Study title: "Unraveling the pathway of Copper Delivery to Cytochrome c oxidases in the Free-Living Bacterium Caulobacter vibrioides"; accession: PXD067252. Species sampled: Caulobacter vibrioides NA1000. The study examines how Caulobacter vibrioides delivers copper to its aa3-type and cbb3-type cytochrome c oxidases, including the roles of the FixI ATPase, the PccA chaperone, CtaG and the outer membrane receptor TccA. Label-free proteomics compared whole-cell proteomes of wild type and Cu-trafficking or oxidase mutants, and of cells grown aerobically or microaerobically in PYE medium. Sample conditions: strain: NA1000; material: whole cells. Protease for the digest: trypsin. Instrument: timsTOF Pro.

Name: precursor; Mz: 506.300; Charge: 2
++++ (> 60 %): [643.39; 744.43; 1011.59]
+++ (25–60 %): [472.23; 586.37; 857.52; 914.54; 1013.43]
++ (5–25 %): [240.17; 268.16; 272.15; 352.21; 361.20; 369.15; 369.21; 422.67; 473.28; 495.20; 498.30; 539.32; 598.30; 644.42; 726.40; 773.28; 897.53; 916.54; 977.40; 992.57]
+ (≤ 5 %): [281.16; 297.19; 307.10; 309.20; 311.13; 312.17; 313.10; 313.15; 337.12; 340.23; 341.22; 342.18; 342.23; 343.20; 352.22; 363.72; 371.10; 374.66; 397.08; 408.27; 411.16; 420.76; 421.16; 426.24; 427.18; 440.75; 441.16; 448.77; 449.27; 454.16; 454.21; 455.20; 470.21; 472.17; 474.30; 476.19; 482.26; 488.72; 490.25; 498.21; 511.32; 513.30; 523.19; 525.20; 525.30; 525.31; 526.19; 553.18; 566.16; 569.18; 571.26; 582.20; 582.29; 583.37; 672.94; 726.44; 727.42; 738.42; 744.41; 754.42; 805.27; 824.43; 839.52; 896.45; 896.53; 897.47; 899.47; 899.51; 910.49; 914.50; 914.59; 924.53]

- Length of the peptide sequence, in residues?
  The peptide has 10 residues.

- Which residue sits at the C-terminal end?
  Arginine, written R.

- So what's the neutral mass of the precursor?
  (m/z − 1.00728) × 2 = 1010.585 Da.

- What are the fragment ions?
  m/z 240.17: a3+
m/z 268.16: b3+
m/z 341.22: a4+
m/z 343.20: int(TGLA)
m/z 363.72: y7-H2O++
m/z 369.21: b4+
m/z 426.24: b5+
m/z 448.77: y9-H2O++
m/z 449.27: y9-NH3++
m/z 473.28: y4+
m/z 511.32: a6+
m/z 539.32: b6+
m/z 586.37: y5+
m/z 643.39: y6+
m/z 726.44: y7-H2O+
m/z 727.42: y7-NH3+
m/z 738.42: b8+
m/z 744.43: y7+
m/z 839.52: y8-H2O+
m/z 857.52: y8+
m/z 896.53: y9-H2O+
m/z 897.53: y9-NH3+
m/z 914.54: y9+
m/z 1011.59: parent+

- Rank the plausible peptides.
  PGLTGLAQVR (prob. 99%)

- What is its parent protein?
  UDP-glucose:undecaprenyl-phosphate glucose-1-phosphate transferase (pssY, Q9ABR0), residues 209 to 218.

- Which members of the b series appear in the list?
  b3, b4, b5, b6 and b8.